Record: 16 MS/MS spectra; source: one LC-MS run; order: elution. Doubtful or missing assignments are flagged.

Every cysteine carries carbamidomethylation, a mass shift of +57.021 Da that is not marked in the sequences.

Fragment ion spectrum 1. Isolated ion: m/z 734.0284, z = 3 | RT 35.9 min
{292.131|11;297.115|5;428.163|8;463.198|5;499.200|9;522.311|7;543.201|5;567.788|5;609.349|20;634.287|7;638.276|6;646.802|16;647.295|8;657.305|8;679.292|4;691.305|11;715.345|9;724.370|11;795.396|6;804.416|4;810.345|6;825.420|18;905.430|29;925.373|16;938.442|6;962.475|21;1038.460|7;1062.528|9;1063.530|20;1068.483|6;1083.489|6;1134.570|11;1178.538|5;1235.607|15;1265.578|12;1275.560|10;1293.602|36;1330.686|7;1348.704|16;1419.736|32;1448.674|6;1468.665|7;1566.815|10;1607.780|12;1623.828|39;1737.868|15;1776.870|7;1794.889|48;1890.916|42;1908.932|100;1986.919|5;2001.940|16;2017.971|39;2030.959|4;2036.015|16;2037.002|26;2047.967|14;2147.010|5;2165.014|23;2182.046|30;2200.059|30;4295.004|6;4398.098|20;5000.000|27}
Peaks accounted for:
y4	522.311
y5 +S	609.349
y6 +D	724.370
y7 +T	825.420
y8 +H	962.475
y9 +T	1063.530
y10 +A	1134.570
y10++	567.788
y11 +T	1235.607
y12 +L	1348.704
y13 +A	1419.736
y14 +F	1566.815
y15 +G	1623.828
y16 +N	1737.868
y17 +G	1794.889
y18 +N	1908.932
y19 +Q	2037.002
b2 +YQ	292.131
b4 +NG	463.198
y12-H2O	1330.686
y17-H2O	1776.870
y18-H2O	1890.916
p	2200.059
Peptide matches:
1. YQNGNGFALTATHTDSPHLR, probability 99%
Formula: C95H142N30O31
Calculated monoisotopic mass: 2199.0457 Da
Explained intensity: 52%
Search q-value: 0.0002
Residues the ladder does not order: P17-R20

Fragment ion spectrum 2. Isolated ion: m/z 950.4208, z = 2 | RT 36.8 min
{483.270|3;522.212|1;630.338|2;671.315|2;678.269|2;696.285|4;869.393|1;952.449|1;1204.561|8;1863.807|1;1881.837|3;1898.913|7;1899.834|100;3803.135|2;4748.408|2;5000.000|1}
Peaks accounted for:
y4	483.270
y5 +F	630.338
y10	1204.561
b6	696.285
b6-H2O	678.269
p	1899.834
Peptide matches:
1. YKDDSSPGPCYFPNPR, probability 90%
Formula: C84H118N22O27S
Calculated monoisotopic mass: 1898.8257 Da
Explained intensity: 84%
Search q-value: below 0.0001
Residues the ladder does not order: Y1-S6, P7-Y11, P13-R16

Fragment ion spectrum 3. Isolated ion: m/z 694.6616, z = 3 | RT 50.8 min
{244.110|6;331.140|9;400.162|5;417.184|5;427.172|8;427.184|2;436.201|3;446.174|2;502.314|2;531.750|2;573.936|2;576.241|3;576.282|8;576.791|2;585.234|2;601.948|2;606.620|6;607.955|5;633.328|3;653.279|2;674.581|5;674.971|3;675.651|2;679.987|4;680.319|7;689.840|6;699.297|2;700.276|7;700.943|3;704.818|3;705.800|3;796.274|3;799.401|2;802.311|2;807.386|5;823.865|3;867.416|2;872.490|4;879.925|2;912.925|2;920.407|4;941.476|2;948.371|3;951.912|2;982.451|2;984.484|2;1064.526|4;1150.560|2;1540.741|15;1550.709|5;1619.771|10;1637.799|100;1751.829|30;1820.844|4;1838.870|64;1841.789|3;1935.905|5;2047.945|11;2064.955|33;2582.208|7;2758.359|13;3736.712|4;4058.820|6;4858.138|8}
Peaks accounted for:
y11	1150.560
y14 +YNI	1540.741
y15 +P	1637.799
y16 +N	1751.829
y17 +S	1838.870
y18+++ +W	675.651
b2 +GW	244.110
b3 +S	331.140
y15-H2O	1619.771
y16-H2O++	867.416
y17-H2O	1820.844
b4-H2O	427.172
b7-NH3	802.311
Peptide matches:
1. GWSNPYNISGEDRPFSAGK, probability 90%
Formula: C92H132N26O30
Calculated monoisotopic mass: 2080.9603 Da
Explained intensity: 52%
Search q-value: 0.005
Residues the ladder does not order: Y6-I8, S9-K19

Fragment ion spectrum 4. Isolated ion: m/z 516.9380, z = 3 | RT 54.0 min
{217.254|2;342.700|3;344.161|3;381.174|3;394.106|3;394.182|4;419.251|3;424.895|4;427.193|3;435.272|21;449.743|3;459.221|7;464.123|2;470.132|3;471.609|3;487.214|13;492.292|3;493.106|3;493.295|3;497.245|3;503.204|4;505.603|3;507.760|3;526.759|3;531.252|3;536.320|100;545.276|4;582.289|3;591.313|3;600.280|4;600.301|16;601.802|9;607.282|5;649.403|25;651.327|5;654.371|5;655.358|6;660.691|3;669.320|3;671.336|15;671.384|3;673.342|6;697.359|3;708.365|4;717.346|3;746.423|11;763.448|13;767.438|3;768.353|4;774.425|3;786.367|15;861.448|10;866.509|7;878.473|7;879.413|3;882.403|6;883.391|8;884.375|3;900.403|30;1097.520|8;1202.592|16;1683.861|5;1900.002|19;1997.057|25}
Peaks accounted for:
y3 +FIR	435.272
y4 +T	536.320
y5 +I	649.403
y6 +N	763.448
y7 +D	878.473
b5	487.214
b6 +L	600.301
b7 +A	671.336
b8 +D	786.367
b9 +N	900.403
y6-NH3	746.423
y7-NH3	861.448
b6-H2O	582.289
b8-H2O	768.353
b9-H2O	882.403
b9-NH3	883.391
b11-NH3	1097.520
a5	459.221
Peptide matches:
1. DGKGELADNITFIR, probability 99%
Formula: C67H109N19O23
Calculated monoisotopic mass: 1547.7944 Da
Explained intensity: 60%
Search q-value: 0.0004
Residues the ladder does not order: D1-E5, F12-R14

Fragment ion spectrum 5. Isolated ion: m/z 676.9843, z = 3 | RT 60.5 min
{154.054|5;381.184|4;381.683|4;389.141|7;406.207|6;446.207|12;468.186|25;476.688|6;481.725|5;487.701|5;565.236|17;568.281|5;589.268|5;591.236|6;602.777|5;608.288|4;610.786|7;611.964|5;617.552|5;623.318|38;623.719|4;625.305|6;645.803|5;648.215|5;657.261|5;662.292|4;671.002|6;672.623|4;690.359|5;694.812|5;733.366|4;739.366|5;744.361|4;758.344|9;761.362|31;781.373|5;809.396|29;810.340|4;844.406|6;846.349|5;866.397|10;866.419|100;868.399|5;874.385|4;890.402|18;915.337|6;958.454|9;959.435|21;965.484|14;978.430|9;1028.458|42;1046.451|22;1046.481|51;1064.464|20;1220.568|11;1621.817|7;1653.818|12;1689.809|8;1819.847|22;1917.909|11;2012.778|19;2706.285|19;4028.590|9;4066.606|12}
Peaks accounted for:
y5	623.318
y6 +W	809.396
y7 +G	866.419
y8 +V	965.484
b4	468.186
b5 +P	565.236
b6 +P	662.292
b7 +V	761.362
b7++	381.184
b8 +E	890.402
b10 +SS	1064.464
b12 +VG	1220.568
b12++	610.786
b9-H2O	959.435
b10-H2O	1046.451
b13-H2O++	694.812
b14-H2O++	744.361
a7	733.366
Peptide matches:
1. HSENPPVESSVGWVFDSR, probability 99%
Formula: C89H129N25O30
Calculated monoisotopic mass: 2027.9337 Da
Explained intensity: 48%
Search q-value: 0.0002
Residues the ladder does not order: H1-N4, V14-R18

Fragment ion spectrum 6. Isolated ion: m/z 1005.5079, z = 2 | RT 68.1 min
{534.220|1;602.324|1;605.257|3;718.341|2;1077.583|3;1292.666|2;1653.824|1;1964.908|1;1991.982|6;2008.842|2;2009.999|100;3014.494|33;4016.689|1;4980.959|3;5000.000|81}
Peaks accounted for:
y16	1653.824
p	2009.999
Peptide matches:
1. ENIWDHAAGTIIVEEAGGK, probability 60%
2. DTVVDSTNTKSKLSDGTNK, probability 10%

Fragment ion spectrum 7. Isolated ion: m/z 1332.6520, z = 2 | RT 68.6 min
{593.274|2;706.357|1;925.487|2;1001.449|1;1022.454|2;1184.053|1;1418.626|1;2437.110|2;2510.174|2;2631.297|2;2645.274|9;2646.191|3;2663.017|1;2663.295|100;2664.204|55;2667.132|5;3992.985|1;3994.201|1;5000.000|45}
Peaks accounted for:
y5	593.274
y6 +L	706.357
y9 +SDN	1022.454
Peptide matches:
1. LVACGSQNGTLTLVEVSDNLCTQGK, probability 60%

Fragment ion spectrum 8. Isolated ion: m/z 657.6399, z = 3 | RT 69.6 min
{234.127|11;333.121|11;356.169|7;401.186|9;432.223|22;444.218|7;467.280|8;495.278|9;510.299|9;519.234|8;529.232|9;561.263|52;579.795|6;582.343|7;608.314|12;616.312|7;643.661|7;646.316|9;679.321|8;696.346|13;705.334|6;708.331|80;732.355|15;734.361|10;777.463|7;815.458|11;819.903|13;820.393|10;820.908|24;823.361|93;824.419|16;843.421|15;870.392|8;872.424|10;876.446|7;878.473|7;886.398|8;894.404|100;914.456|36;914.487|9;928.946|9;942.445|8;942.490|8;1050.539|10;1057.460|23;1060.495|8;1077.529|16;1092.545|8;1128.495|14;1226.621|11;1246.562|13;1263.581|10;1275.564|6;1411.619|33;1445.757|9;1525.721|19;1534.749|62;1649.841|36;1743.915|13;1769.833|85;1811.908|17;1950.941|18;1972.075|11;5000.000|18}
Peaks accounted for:
y3 +EQR	432.223
y4 +E	561.263
y5 +F	708.331
y6 +D	823.361
y7 +A	894.404
y8 +Y	1057.460
y8++	529.232
y9 +A	1128.495
y10 +F	1275.564
y12 +IH	1525.721
y13++ +L	819.903
y14 +M	1769.833
y15++ +N	942.445
b3 +SNM	333.121
b6 +LIH	696.346
b7 +F	843.421
b8 +A	914.456
b9 +Y	1077.529
b11 +AD	1263.581
b6-NH3	679.321
b9-NH3	1060.495
b11-NH3	1246.562
HFA internal	356.169
MLIH internal	495.278
HFAY internal	519.234
Peptide matches:
1. SNMLIHFAYADFEEQR, probability 99%
Formula: C88H127N23O27S
Calculated monoisotopic mass: 1969.8992 Da
Explained intensity: 58%
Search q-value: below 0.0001
Residues the ladder does not order: I5-H6, E14-R16

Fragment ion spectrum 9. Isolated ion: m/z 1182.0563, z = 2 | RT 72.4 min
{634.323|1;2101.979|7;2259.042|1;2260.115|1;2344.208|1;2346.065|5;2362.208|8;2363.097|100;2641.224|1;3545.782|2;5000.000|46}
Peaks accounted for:
y17	2101.979
p	2363.097
Peptide matches:
1. NFPNLDEFIYAYNHQANHR, probability 60%

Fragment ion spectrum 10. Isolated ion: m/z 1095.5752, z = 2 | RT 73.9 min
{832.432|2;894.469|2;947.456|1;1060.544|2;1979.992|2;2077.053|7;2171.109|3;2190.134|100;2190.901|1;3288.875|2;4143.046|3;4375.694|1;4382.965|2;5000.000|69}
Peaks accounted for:
y7	832.432
y8 +D	947.456
y9 +L	1060.544
y16	1979.992
y17 +P	2077.053
b7	894.469
p	2190.134
Peptide matches:
1. IPPFYYLHVLDQNTNVTR, probability 45%
2. IPPFYYIHVLDQNTNVTR, probability 45%

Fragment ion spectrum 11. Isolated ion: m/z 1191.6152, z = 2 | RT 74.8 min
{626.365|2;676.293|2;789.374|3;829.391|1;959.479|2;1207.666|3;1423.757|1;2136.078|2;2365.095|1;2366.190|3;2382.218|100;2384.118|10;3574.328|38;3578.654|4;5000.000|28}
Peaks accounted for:
y6	626.365
y11	1207.666
y13 +SE	1423.757
y20	2136.078
b6	676.293
b7 +I	789.374
b9 +GI	959.479
p	2382.218
Peptide matches:
1. VFAENDIGISEPLELEHAVTAK, probability 90%
Formula: C106H168N26O36
Calculated monoisotopic mass: 2381.2115 Da
Explained intensity: 57%
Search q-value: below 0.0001
Residues the ladder does not order: V1-F2, A3-D6, G8-I9, S10-E11, P12-E16, H17-K22

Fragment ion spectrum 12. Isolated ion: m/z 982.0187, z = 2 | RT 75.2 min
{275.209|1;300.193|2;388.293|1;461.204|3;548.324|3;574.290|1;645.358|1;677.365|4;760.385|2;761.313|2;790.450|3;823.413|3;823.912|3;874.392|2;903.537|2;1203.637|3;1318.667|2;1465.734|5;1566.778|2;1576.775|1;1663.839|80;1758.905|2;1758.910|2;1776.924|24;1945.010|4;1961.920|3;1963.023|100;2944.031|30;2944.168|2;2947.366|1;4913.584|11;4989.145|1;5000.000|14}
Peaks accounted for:
y2 +KK	275.209
y3 +I	388.293
y4 +C	548.324
y5 +E	677.365
y6 +L	790.450
y7 +L	903.537
y10 +GNE	1203.637
y11 +D	1318.667
y12 +F	1465.734
y13 +T	1566.778
y14 +P	1663.839
y15 +L	1776.924
b3 +SVL	300.193
b6 +PTF	645.358
b7 +D	760.385
y14-H2O++	823.413
y14-NH3++	823.912
y15-H2O	1758.910
p	1963.023
PTFD internal	461.204
Peptide matches:
1. SVLPTFDGNELLECIKK, probability 99%
Formula: C87H143N21O28S
Calculated monoisotopic mass: 1962.0132 Da
Explained intensity: 77%
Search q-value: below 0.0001
Residues the ladder does not order: S1-V2, G8-E10

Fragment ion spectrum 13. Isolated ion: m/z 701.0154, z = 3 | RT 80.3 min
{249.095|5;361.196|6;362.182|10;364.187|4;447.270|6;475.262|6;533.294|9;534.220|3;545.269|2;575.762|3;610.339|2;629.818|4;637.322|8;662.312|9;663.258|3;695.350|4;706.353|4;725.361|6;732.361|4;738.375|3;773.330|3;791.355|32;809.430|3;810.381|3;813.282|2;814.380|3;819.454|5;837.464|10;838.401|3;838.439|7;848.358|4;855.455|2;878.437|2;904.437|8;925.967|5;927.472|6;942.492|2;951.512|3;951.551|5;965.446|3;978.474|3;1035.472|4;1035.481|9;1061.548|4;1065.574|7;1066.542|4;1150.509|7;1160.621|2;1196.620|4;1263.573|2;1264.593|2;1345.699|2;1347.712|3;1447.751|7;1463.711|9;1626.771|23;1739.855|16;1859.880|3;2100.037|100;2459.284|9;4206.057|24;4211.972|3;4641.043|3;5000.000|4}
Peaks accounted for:
y5	662.312
y6 +E	791.355
y7 +I	904.437
y8 +M	1035.481
y9 +D	1150.509
y9++	575.762
y10 +L	1263.573
y12 +SL	1463.711
y12++	732.361
y13 +Y	1626.771
y14 +I	1739.855
b2 +[Gln->pyro-Glu]-QH	249.095
b3 +L	362.182
b4 +I	475.262
b6 +YS	725.361
b7 +L	838.439
b9 +LD	1066.542
y6-H2O	773.330
a4	447.270
p-NH3+++	695.350
IYS internal	364.187
Peptide matches:
1. [Gln->pyro-Glu]-QHLIYSLLDMIEEDRDK, probability 99%
Formula: C92H145N23O31S
Calculated monoisotopic mass: 2100.0198 Da
Explained intensity: 38%
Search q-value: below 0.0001
Residues the ladder does not order: Q1-H2, E13-K17

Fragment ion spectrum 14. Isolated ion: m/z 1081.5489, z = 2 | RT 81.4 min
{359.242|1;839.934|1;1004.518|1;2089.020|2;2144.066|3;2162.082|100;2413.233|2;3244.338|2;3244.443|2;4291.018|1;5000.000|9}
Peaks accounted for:
y3 +AIR	359.242
y9	1004.518
y14++	839.934
p	2162.082
Peptide matches:
1. AANQVFYHNLQSLMDAAIR, probability 60%

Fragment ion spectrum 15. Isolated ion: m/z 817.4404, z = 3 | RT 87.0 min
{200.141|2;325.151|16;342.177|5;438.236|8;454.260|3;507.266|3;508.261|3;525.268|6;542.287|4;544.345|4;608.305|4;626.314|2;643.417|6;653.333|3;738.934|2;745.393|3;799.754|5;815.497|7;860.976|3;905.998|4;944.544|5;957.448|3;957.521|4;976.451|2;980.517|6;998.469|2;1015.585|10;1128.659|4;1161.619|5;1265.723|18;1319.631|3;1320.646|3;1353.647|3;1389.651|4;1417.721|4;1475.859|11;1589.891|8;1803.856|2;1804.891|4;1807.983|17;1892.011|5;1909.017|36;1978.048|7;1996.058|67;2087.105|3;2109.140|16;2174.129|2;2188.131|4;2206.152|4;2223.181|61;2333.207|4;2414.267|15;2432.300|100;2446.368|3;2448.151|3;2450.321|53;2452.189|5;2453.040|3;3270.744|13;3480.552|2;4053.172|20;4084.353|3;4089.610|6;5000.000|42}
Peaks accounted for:
y5	544.345
y6 +V	643.417
y8 +TA	815.497
y9 +E	944.544
y10 +A	1015.585
y11 +L	1128.659
y12 +H	1265.723
y14 +PI	1475.859
y15 +N	1589.891
y16++ +M	860.976
y17 +S	1807.983
y18 +T	1909.017
y19 +S	1996.058
y20 +L	2109.140
y21 +N	2223.181
y22++ +V	1161.619
b3 +QVN	342.177
b5 +LS	542.287
y18-NH3	1892.011
y19-H2O	1978.048
y21-NH3	2206.152
b3-NH3	325.151
b4-NH3	438.236
b5-NH3	525.268
b6-NH3	626.314
b9-H2O	957.448
b13-H2O	1417.721
a2	200.141
p	2450.321
Peptide matches:
1. QVNLSTSMNPIHLAETAVGLNLK, probability 99%
Formula: C106H180N30O34S
Calculated monoisotopic mass: 2449.2999 Da
Explained intensity: 58%
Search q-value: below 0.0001
Residues the ladder does not order: P10-I11, T16-A17, G19-K23

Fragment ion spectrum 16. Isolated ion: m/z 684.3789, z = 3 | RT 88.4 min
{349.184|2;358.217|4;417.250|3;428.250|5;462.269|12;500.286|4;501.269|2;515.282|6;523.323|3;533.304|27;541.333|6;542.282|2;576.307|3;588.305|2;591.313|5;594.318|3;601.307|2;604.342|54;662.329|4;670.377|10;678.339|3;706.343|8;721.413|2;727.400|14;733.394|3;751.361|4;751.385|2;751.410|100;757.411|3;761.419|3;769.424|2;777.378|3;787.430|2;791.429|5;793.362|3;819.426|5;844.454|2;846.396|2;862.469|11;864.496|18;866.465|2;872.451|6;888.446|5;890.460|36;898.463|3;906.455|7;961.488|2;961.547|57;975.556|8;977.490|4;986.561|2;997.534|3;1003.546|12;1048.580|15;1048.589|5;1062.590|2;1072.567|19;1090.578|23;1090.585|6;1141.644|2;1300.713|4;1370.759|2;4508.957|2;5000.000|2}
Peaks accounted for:
y3 +SSR	349.184
y4 +I	462.269
y5 +A	533.304
y6 +A	604.342
y7 +F	751.410
y8 +I	864.496
y9 +P	961.547
y10 +S	1048.580
b4	428.250
b5 +L	541.333
b6 +E	670.377
b7 +G	727.400
b8 +Y	890.460
b9 +I	1003.546
b10 +S	1090.578
b11++ +P	594.318
b12 +I	1300.713
y7-H2O	733.394
b5-H2O	523.323
b8-H2O	872.451
b10-H2O	1072.567
a8	862.469
a9	975.556
a10	1062.590
PIFAA internal	500.286
Peptide matches:
1. AIDKLEGYISPIFAAISSR, probability 99%
Formula: C94H151N23O28
Calculated monoisotopic mass: 2050.1099 Da
Explained intensity: 78%
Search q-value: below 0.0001
Residues the ladder does not order: A1-K4, S17-R19

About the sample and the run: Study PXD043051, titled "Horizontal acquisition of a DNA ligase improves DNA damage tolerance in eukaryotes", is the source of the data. Species of origin: Adineta vaga. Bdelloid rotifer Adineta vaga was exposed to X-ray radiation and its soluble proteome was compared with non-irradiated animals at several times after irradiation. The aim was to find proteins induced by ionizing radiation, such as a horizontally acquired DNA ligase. Sample details: material: whole animal soluble protein extract. Proteins were subjected to digestion with trypsin. The instrument in this experiment was timsTOF Pro.